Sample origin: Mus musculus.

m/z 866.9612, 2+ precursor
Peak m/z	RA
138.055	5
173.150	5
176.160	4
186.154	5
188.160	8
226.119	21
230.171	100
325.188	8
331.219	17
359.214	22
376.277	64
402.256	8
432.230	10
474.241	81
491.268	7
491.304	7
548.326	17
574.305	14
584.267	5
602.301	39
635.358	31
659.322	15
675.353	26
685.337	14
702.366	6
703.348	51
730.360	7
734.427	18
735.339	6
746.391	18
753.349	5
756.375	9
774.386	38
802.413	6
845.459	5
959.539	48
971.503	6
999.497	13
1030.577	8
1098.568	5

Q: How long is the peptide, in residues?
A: Peptide length = 12 residues.

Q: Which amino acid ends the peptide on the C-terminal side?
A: It is lysine (K).

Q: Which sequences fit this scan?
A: [TMT6plex]-EN[Deamidated]QTAPQVSGDK[TMT6plex]
Reliability: almost certain
Lower-ranked matches: none in contention

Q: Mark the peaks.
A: internal PQ = 226.119, whole tag = 230.171, internal PQV = 325.188, a1 = 331.219, b1 = 359.214, y1 = 376.277, b2 = 474.241, y2 = 491.304, y3 = 548.326, a3 = 574.305, internal PQVSGD = 584.267, b3 = 602.301, y4 = 635.358, a4 = 675.353, b4-H2O = 685.337, b4 = 703.348, y5 = 734.427, a5 = 746.391, b5-H2O = 756.375, b5 = 774.386, y6-NH3 = 845.459, y7 = 959.539, a7 = 971.503, b7 = 999.497, y8 = 1030.577, b8 = 1098.568

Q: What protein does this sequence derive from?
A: Protein GPR108 (Gpr108, Q91WD0), residues 181 to 192.

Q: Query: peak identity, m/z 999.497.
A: m/z: 999.497 | Ion: b7 | Description: the first 7 residues (ENQTAPQ), charge 1+

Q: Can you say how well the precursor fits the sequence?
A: +1.9 ppm, based on a calculated m/z of 866.9595.